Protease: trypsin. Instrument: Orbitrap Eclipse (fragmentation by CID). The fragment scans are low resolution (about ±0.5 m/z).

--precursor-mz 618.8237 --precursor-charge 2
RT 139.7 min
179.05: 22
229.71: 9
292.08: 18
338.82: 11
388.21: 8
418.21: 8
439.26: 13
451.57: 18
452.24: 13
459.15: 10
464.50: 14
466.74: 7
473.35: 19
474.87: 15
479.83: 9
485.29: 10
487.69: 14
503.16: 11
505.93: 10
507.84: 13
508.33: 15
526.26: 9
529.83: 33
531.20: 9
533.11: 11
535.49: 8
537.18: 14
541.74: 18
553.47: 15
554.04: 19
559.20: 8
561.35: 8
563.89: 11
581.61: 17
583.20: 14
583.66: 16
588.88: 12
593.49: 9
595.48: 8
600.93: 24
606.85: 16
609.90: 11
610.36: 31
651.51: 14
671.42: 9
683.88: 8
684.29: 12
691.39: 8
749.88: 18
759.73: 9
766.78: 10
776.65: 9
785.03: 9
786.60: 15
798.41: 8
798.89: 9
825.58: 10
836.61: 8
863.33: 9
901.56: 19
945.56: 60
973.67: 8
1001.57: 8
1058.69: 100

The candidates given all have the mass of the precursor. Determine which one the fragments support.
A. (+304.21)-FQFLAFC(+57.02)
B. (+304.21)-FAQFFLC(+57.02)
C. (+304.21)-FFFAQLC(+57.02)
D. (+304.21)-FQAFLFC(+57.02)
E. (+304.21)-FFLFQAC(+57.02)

B, which is (+304.21)-FAQFFLC(+57.02).

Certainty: fairly confident
What each peak is: 179.05 y1, 292.08 y2, 439.26 y3, 452.24 b1, 609.90 prec-H2O 2+, 651.51 b3, 798.41 b4, 945.56 b5, 1058.69 b6